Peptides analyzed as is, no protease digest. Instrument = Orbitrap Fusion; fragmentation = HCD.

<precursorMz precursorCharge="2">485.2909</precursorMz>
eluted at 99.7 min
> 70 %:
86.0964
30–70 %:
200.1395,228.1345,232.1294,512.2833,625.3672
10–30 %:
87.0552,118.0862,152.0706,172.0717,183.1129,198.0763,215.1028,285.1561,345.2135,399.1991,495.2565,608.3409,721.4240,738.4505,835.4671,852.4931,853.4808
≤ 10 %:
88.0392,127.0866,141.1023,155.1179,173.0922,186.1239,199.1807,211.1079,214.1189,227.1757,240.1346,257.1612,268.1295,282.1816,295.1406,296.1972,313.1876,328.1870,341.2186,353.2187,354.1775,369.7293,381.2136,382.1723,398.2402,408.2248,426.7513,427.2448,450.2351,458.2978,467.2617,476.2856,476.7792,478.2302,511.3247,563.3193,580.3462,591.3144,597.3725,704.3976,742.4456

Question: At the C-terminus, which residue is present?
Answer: Residue: valine (V).

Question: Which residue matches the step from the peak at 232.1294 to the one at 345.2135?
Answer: The spacing comes out at 113.0841. That corresponds to leucine or isoleucine (L/I), residue mass 113.0841.

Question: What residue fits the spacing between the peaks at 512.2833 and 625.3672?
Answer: Observed 113.0839, residue mass 113.0841, matched to leucine or isoleucine (L/I).

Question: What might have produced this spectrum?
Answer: NLGNILLNV, confident, 99%

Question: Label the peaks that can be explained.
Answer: 118.0862: y(1), 232.1294: y(2), 345.2135: y(3), 458.2978: y(4), 742.4456: y(7), 228.1345: b(2), 285.1561: b(3), 399.1991: b(4), 512.2833: b(5), 625.3672: b(6), 738.4505: b(7), 852.4931: b(8), 214.1189: y(2)-18, 215.1028: y(2)-17, 328.1870: y(3)-17, 211.1079: b(2)-17, 268.1295: b(3)-17, 382.1723: b(4)-17, 495.2565: b(5)-17, 608.3409: b(6)-17, 721.4240: b(7)-17, 835.4671: b(8)-17, 87.0552: a(1), 200.1395: a(2), 257.1612: a(3), 597.3725: a(6), 476.2856: p-18(2+), 476.7792: p-17(2+), 172.0717: int(GN), 199.1807: int(IL-28), 227.1757: int(IL), 341.2186: int(NIL), 398.2402: int(LGNI), 86.0964: L/I immonium

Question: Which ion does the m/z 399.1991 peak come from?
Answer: mz=399.1991; ion=b(4); description=the first 4 residues (NLGN), charge 1+

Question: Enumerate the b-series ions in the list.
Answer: b2, b3, b4, b5, b6, b7 and b8.

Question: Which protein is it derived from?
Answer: Nuclear pore complex protein Nup50 (NUP50, Q9UKX7), residues 400 to 408.